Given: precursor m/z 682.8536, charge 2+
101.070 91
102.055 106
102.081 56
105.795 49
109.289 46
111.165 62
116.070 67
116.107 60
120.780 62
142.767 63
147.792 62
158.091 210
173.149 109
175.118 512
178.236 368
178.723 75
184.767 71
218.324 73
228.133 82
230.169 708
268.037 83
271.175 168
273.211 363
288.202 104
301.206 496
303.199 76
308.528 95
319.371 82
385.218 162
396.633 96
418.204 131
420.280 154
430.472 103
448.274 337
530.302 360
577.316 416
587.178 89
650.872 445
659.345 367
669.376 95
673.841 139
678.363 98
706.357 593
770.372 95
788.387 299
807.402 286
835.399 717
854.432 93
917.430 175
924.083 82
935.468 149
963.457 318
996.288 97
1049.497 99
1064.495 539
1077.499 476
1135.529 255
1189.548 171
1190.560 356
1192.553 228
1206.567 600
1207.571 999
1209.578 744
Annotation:
* 175.12 = y1 +R
* 288.20 = y2 +L
* 530.30 = y4 +QN
* 659.35 = y5 +E
* 788.39 = y6 +E
* 917.43 = y7 +E
* 1064.50 = y8 +F
* 301.21 = b1 +[TMT6plex]-A
* 448.27 = b2 +F
* 577.32 = b3 +E
* 706.36 = b4 +E
* 835.40 = b5 +E
* 963.46 = b6 +Q
* 1077.50 = b7 +N
* 158.09 = y1-NH3
* 271.18 = y2-NH3
* 385.22 = y3-NH3
* 770.37 = y6-H2O
* 273.21 = a1
* 420.28 = a2
* 678.36 = a4
* 807.40 = a5
* 935.47 = a6
* 673.84 = p-H2O++
* 228.13 = internal NL
* 101.07 = immonium Q
* 102.06 = immonium E
* 230.17 = cleaved tag
Match: [TMT6plex]-AFEEEQNLR
Probability: 99%
Close rivals: nothing close
Formula: C56[13C]4H94N15[15N]O20
Calculated mass: 1363.6935 Da
Precursor mass error: -0.6 ppm
Intensity explained: 58%
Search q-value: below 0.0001
Protein match: 4-hydroxyphenylpyruvate dioxygenase (HPD, A0ABI7Z1G3)
Location: 370-378
Species: Felis catus
Precursor neutral mass: 1363.693 Da

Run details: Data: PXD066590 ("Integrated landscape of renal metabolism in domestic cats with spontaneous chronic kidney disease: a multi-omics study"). The sample analysed here came from Felis catus. Digestion: trypsin. Measurements were performed with Orbitrap Fusion Lumos as the instrument.